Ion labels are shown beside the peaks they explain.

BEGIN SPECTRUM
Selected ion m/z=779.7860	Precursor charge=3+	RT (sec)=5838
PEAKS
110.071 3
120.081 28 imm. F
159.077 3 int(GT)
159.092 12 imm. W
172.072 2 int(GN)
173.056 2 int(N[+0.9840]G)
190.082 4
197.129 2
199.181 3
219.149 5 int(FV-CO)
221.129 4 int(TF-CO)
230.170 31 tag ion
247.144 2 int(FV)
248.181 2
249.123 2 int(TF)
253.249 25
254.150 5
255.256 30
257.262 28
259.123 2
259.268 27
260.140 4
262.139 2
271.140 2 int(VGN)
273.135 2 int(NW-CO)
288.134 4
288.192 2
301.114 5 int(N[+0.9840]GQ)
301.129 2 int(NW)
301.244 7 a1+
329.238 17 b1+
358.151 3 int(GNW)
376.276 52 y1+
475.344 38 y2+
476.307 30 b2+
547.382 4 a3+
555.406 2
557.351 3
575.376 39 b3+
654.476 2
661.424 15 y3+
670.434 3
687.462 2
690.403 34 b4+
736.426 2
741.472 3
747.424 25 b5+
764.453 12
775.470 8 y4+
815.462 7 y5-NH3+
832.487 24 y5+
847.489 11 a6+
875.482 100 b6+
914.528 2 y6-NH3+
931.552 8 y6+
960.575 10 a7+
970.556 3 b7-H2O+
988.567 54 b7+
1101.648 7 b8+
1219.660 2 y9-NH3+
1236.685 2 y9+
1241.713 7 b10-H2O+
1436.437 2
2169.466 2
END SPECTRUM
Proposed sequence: [+229.1629]-VFVN[+0.9840]GQLIGTFVGNWVK[+229.1629] (near certain)
Formula: C106[13C]8H175N23[15N]2O27
Matched intensity: 78%
Protein match: Beta-galactosidase (KIW84_071897, A0A9D4VLY0)
Organism: Pisum sativum
Observed mass: 2336.336 Da

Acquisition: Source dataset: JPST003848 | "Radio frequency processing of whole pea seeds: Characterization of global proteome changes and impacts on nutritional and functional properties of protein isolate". Biological source: Lathyrus oleraceus subsp. oleraceus. Sample details: material: seed protein isolate. Digestion protease: trypsin. Mass spectrometer used: Q Exactive.